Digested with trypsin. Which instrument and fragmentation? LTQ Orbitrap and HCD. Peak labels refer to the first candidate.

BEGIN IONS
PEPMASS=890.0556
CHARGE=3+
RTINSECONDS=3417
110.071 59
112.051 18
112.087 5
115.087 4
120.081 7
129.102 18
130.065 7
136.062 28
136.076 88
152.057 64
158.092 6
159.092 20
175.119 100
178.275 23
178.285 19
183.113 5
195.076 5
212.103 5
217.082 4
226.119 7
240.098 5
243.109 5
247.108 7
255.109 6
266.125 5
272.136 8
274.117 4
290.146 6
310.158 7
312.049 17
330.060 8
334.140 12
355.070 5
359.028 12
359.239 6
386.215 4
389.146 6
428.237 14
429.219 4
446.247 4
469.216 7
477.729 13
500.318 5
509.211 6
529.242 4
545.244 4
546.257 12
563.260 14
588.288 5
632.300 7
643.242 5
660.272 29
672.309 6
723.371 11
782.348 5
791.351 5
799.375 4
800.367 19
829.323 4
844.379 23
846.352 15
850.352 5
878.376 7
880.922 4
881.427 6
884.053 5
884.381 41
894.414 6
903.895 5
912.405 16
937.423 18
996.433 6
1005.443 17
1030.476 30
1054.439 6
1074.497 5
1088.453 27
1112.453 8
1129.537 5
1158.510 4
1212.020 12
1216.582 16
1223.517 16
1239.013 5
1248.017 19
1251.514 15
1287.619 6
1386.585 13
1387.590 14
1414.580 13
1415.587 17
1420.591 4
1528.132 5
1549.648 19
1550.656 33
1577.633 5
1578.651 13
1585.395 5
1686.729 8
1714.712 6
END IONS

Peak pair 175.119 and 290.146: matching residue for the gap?
Difference 115.027, in line with aspartate (D) (residue mass 115.027).

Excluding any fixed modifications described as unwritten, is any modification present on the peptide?
Yes, it is modified: cyclisation to pyroglutamate on the N-terminus.

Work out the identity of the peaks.
H immonium = 110.071, R-NH3 immonium = 112.087, Y immonium = 136.076, y1-NH3 = 158.092, W immonium = 159.092, y1 = 175.119, internal QN = 243.109, a2 = 247.108, internal HQ = 266.125, y2-H2O = 272.136, y2 = 290.146, b3 = 389.146, y3-H2O = 428.237, y3-NH3 = 429.219, y3 = 446.247, y7-NH3 2+ = 469.216, y7 2+ = 477.729, internal HQQD = 509.211, b4 = 545.244, y8 2+ = 546.257, b5-NH3 = 643.242, b5 = 660.272, y5-NH3 = 672.309, y11-NH3 2+ = 782.348, y6-H2O = 799.375, y6-NH3 = 800.367, b6-NH3 = 829.323, b6 = 846.352, precursor-H2O 3+ = 884.053, precursor-NH3 3+ = 884.381, y7-NH3 = 937.423, y14-NH3 2+ = 996.433, b15 2+ = 1054.439, b8 = 1088.453, a9 = 1223.517, b18-NH3 2+ = 1239.013, b9 = 1251.514, a10 = 1386.585, a10 isotope = 1387.590, b10 = 1414.580, b10 isotope = 1415.587, a11 = 1549.648, a11 isotope = 1550.656, b11 = 1577.633, b12 = 1714.712

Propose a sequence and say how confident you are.
(pyro)-QYNRDWQNYYYHHQQDRDR
Reliability: 0.99
Runners-up: none found

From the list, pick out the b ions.
b3, b4, b5, b6, b8, b9, b10, b11, b12 and b15.

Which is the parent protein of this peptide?
Heterogeneous nuclear ribonucleoprotein U-like protein 2 (Hnrnpul2, Q00PI9), residues 715 to 733.

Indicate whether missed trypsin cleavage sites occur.
The missed-cleavage count is 2, with no cut after R4 and R17.